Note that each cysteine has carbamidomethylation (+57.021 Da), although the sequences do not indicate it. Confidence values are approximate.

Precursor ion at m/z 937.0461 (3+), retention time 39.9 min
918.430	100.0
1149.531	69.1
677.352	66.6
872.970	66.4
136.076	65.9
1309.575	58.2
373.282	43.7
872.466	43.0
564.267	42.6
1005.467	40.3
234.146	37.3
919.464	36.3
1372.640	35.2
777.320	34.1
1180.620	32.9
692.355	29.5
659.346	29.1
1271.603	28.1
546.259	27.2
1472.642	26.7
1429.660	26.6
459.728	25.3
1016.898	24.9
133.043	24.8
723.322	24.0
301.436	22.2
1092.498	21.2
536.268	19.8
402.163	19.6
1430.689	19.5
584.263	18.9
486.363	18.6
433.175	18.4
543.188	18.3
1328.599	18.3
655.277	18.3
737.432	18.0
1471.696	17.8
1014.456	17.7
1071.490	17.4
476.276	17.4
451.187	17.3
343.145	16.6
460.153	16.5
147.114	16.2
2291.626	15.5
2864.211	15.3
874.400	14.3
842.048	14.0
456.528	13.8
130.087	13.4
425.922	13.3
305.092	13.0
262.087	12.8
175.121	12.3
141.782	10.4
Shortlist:
#1 CTVGASSNPCSDTYCGSSPESEIESK [0.90]
Modifications: only the fixed ones | Elemental formula: C110H173N31O49S3 | Calculated monoisotopic mass: 2808.1161 Da | Bond coverage: 12 of 25 | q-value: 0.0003 | Protein: Carboxypeptidase B (cpb1, F1QJN9) | Order not shown by the fragments: C1-T2, V3-N8, P9-T13, P19-E20, S21-E22, I23-E24
Interpreted peaks:
918.430	100.0 "y8"
1149.531	69.1 "y11"
677.352	66.6 "unassigned"
872.970	66.4 "unassigned"
136.076	65.9 "immonium Y"
1309.575	58.2 "y12"
373.282	43.7 "unassigned"
872.466	43.0 "unassigned"
564.267	42.6 "unassigned"
1005.467	40.3 "y9"
234.146	37.3 "y2"
919.464	36.3 "unassigned"
1372.640	35.2 "unassigned"
777.320	34.1 "b8"
1180.620	32.9 "unassigned"
692.355	29.5 "y6"
659.346	29.1 "unassigned"
1271.603	28.1 "unassigned"
546.259	27.2 "unassigned"
1472.642	26.7 "y13"
1429.660	26.6 "unassigned"
459.728	25.3 "y8++"
1016.898	24.9 "y18++"
133.043	24.8 "a1"
723.322	24.0 "unassigned"
301.436	22.2 "unassigned"
1092.498	21.2 "y10"
536.268	19.8 "unassigned"
402.163	19.6 "unassigned"
1430.689	19.5 "unassigned"
584.263	18.9 "unassigned"
486.363	18.6 "unassigned"
433.175	18.4 "unassigned"
543.188	18.3 "unassigned"
1328.599	18.3 "unassigned"
655.277	18.3 "y12++"
737.432	18.0 "unassigned"
1471.696	17.8 "unassigned"
1014.456	17.7 "unassigned"
1071.490	17.4 "unassigned"
476.276	17.4 "y4"
451.187	17.3 "unassigned"
343.145	16.6 "b3-H2O"
460.153	16.5 "internal-PCSD"
147.114	16.2 "y1"
2291.626	15.5 "unassigned"
2864.211	15.3 "unassigned"
874.400	14.3 "unassigned"
842.048	14.0 "unassigned"
456.528	13.8 "unassigned"
130.087	13.4 "y1-NH3"
425.922	13.3 "unassigned"
305.092	13.0 "internal-CGS"
262.087	12.8 "b2"
175.121	12.3 "unassigned"
141.782	10.4 "unassigned"

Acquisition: The sample analysed here came from Danio rerio. Conditions of this sample: material: gastrointestinal tract. Proteolytic enzyme: trypsin. MS instrument: Q Exactive HF | fragmentation: HCD.